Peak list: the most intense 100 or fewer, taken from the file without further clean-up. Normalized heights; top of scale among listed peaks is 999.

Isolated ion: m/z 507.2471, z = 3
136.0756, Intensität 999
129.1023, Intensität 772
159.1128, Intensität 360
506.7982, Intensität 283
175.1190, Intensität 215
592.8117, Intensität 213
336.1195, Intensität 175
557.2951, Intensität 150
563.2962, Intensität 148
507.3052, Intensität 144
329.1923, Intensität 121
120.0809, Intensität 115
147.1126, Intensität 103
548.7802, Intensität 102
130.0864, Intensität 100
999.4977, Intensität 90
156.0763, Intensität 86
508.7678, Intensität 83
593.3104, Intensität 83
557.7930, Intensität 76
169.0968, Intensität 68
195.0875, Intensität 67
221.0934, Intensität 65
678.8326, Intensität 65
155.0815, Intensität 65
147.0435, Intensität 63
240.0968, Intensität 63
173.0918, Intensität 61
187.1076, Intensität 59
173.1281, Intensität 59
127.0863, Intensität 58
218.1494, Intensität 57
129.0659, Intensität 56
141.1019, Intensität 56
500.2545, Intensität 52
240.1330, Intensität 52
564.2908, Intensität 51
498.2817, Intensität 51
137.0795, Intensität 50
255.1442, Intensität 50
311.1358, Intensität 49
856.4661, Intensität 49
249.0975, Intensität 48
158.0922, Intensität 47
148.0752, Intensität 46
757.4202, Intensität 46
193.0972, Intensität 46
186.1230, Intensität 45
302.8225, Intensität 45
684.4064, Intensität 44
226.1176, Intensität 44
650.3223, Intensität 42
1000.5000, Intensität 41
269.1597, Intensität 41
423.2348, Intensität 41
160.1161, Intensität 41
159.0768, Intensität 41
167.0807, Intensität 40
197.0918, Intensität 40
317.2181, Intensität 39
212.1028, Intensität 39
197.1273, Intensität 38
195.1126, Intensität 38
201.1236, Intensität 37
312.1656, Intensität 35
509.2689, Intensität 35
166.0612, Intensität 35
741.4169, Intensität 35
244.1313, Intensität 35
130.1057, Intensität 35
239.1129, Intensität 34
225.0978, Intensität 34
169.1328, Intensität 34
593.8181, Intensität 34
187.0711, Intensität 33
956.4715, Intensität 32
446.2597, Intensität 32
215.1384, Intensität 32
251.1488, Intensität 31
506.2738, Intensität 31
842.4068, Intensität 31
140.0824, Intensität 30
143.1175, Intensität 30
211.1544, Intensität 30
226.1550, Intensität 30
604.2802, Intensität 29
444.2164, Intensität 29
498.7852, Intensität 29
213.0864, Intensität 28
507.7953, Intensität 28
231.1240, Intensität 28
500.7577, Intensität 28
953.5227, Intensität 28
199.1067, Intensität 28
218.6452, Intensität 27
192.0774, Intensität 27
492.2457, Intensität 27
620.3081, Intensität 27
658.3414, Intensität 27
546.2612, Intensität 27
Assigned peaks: 136.0756 Y immonium, 137.0795 Y immonium 13C, 158.0922 y1-NH3, 175.1190 y1, 193.0972 a2, 221.0934 b2, 336.1195 b3, 500.2545 y9-NH3²⁺, 500.7577 y9-NH3²⁺ 13C, 546.2612 y5-NH3, 548.7802 y10-NH3²⁺, 557.2951 y10²⁺, 557.7930 y10²⁺ 13C, 563.2962 y5, 592.8117 y11²⁺, 593.3104 y11²⁺ 13C, 650.3223 y12²⁺, 678.8326 y13²⁺, 999.4977 y9-NH3, 1000.5000 y9-NH3 13C
Proposed sequence: YGDAPPAREPYAGR
ID confidence: strong, 90%
Not ruled out: nothing close
Mods: none
Formula: C67H98N20O21
Calculated monoisotopic mass: 1518.7215 Da
Mass error: -1.4 ppm
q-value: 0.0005
Measured neutral mass: 1518.719 Da
Peptide ends: one end was not made by the enzyme
Order not fixed by the main ion series: P5-E9, P10-G13

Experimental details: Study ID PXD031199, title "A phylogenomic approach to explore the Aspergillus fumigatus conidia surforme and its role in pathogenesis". The sample: material: conidial surface peptides (trypsin shaving); medium: potato dextrose agar. Enzymatic digestion was performed using trypsin. The mass spectrometer used for acquisition was Q Exactive HF.